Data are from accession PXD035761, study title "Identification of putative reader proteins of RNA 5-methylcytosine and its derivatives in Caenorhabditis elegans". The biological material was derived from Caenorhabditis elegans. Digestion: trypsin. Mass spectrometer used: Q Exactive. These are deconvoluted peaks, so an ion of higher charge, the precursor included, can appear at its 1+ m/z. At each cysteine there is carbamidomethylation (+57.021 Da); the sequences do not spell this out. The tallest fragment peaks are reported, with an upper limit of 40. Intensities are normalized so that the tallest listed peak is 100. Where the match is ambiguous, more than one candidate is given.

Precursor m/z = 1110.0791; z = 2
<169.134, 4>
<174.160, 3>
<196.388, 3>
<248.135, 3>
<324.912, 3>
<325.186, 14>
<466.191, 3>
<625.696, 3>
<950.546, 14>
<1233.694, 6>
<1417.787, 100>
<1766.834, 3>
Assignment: FESNPVQPSPSVPGTFFIIR [0.60]
Neutral mass: 2218.144 Da
What each peak is: 950.546 y8, 1233.694 y11, 1417.787 y13, 325.186 int PVQ